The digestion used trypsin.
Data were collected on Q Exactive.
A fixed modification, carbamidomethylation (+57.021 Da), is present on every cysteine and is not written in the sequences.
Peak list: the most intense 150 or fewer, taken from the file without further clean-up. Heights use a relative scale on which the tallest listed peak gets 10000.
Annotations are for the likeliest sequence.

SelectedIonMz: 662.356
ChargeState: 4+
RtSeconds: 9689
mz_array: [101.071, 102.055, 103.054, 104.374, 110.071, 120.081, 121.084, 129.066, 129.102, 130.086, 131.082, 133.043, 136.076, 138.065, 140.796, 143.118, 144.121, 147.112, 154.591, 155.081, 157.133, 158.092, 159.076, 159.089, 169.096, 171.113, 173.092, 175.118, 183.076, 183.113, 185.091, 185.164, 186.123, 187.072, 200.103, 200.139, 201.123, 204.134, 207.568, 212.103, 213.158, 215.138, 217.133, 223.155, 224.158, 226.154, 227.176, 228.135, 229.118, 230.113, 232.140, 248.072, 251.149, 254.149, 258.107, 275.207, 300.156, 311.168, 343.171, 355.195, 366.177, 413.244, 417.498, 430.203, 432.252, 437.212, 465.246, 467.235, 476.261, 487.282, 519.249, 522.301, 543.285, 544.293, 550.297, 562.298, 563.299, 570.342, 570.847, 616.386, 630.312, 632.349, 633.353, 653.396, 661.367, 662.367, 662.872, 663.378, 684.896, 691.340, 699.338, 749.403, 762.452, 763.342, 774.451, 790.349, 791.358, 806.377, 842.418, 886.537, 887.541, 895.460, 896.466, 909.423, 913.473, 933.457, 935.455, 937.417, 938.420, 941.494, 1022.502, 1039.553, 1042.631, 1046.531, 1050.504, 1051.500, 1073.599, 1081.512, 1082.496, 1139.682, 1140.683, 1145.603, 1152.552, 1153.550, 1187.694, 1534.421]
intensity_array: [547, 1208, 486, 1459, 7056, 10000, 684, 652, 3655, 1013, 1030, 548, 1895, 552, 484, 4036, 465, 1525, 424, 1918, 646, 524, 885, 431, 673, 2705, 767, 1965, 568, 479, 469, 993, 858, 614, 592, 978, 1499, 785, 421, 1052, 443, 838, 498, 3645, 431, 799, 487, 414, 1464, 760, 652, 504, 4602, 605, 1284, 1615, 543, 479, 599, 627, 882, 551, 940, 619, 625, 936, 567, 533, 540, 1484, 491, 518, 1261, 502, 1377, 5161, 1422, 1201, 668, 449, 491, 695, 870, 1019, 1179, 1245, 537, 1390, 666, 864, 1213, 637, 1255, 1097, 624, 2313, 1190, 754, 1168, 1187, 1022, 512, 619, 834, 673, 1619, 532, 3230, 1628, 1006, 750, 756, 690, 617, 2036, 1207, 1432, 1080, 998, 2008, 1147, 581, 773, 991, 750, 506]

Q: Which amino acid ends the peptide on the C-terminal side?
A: That is lysine (K).

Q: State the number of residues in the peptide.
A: 25 amino acid residues.

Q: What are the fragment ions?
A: 147.11 [y_1+]; 275.21 [y_2+]; 487.28 [y_4+]; 886.54 [y_8+]; 1042.63 [y_10+]; 1139.68 [y_11+]; 570.34 [y_11++]; 684.90 [y_14++]; 749.40 [y_15++]; 343.17 [b_3+]; 430.20 [b_4+]; 543.29 [b_5+]; 630.31 [b_6+]; 790.35 [b_7+]; 937.42 [b_8+]; 1050.50 [b_9+]; 129.10 [y_1-H2O+]; 130.09 [y_1-NH3+]; 909.42 [a_8+]; 1022.50 [a_9+]; 212.10 [internal AGT-H2O]; 230.11 [internal AGT]; 254.15 [internal PGV]; 258.11 [internal EAG]; 300.16 [internal VEA]; 355.20 [internal TPGV]; 102.06 [immonium E]; 120.08 [immonium F]; 133.04 [immonium C(cam)]; 121.08 [immonium F isotope]; 544.29 [b_5+ isotope]; 570.85 [y_11++ isotope]; 791.36 [b_7+ isotope]; 887.54 [y_8+ isotope]; 938.42 [b_8+ isotope]; 1051.50 [b_9+ isotope]; 1140.68 [y_11+ isotope]

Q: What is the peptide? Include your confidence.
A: RADSISCFLVEAGTPGVTLGKPDKK
Conf.: confident, 99%